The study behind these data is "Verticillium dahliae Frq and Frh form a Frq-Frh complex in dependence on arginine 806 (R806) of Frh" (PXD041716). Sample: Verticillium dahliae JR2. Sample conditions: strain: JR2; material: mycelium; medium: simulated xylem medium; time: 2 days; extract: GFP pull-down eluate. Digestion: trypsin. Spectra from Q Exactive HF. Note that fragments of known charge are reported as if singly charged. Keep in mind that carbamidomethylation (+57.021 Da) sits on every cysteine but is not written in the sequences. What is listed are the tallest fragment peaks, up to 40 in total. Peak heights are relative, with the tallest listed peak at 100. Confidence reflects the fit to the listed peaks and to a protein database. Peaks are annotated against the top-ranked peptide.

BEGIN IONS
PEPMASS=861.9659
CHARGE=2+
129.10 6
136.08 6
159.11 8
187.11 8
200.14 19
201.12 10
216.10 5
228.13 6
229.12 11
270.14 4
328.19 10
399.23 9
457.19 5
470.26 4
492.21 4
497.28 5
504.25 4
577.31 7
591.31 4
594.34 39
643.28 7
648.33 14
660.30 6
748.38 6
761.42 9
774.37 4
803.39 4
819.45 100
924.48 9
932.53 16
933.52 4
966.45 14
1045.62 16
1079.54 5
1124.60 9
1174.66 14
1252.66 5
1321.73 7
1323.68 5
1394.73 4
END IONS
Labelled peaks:
* 159.11 = a2
* 187.11 = b2
* 201.12 = int VT
* 216.10 = int TN
* 270.14 = b3-H2O
* 492.21 = int TNFE
* 497.28 = y4
* 504.25 = int NFEL
* 577.31 = y5-NH3
* 594.34 = y5
* 660.30 = b6-H2O
* 774.37 = b7-NH3
* 819.45 = y7
* 932.53 = y8
* 1045.62 = y9
* 1174.66 = y10
* 1321.73 = y11
* 1323.68 = b12
Match: SVTNFELLPQPPPQR
Confidence: 0.99
Alternative assignments: n/a
Mods: none
Calculated monoisotopic mass: 1721.9101 Da
Explained intensity: 60%
Cleavages seen: 9 of 14
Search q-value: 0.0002
Neutral mass: 1721.917 Da